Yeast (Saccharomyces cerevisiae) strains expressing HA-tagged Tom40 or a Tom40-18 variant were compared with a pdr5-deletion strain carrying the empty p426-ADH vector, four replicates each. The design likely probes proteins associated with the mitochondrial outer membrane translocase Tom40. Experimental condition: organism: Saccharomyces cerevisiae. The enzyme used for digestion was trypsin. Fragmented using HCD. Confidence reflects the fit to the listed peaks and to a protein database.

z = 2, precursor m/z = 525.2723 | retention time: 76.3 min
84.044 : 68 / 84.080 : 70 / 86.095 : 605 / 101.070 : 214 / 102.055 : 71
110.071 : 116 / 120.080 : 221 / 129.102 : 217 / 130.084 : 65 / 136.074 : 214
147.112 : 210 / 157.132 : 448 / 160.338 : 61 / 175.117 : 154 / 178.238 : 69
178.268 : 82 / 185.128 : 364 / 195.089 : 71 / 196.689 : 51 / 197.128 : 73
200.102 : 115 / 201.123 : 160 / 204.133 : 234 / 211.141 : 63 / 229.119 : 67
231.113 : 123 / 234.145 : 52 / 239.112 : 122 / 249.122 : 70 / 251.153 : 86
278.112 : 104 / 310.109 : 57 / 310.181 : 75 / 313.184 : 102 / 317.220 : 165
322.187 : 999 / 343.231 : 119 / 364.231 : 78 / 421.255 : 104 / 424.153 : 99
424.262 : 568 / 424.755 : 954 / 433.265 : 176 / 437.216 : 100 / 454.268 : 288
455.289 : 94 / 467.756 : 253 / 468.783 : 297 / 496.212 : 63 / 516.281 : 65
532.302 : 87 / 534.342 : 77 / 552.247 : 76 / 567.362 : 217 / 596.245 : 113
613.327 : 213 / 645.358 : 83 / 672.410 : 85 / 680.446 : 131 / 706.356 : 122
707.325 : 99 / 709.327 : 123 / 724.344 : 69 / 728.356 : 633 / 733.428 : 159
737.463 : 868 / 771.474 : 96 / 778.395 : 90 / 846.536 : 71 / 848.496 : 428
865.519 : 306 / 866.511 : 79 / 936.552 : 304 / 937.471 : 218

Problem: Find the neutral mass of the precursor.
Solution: Taking the proton mass 1.00728 off the m/z and then multiplying by 2 gives 1048.530 Da.

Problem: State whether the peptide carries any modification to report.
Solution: The answer is no.

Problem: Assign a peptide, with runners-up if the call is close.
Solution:
1. DRLIDDFR, probability 98%

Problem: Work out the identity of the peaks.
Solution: 86.095 imm L/I, 120.080 imm F, 175.117 y1, 322.187 y2, 437.216 y3, 467.756 y7²⁺, 552.247 y4, 613.327 b5, 728.356 b6, 778.395 y6

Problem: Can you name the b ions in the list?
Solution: b5 and b6.

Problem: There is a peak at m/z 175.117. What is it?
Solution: The peak at m/z 175.117 is y1: the last residue (R), charge 1+.